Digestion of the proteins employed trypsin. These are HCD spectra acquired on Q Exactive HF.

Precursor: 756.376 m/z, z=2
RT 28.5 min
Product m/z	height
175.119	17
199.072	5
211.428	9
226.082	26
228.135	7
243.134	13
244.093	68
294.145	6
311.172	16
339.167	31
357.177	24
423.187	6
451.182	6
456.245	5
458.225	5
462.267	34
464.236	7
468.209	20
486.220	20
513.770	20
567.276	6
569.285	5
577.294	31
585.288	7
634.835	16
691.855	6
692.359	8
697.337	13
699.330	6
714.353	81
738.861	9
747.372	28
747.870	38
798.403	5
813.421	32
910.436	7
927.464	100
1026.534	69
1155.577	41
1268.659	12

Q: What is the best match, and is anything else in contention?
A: ENLEVNVHDSSLR
Estimated probability: 0.99

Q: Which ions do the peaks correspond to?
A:
175.119	y1 +R
462.267	y4 +SSL
577.294	y5 +D
714.353	y6 +H
813.421	y7 +V
927.464	y8 +N
464.236	y8(2+)
1026.534	y9 +V
513.770	y9(2+)
1155.577	y10 +E
1268.659	y11 +L
634.835	y11(2+)
691.855	y12(2+) +N
244.093	b2 +EN
357.177	b3 +L
486.220	b4 +E
585.288	b5 +V
699.330	b6 +N
798.403	b7 +V
910.436	y8-NH3
569.285	y10-H2O(2+)
226.082	b2-H2O
339.167	b3-H2O
468.209	b4-H2O
567.276	b5-H2O
458.225	a4
747.372	precursor-H2O(2+)
747.870	precursor-NH3(2+)
228.135	int. NL
243.134	int. LE
456.245	int. NLEV
692.359	y12(2+) 13C

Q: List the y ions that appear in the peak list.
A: y1, y4, y5, y6, y7, y8, y9, y10, y11 and y12.

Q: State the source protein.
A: Hsp20/alpha crystallin family protein (ibpA2, Q0KBR2), residues 60 to 72.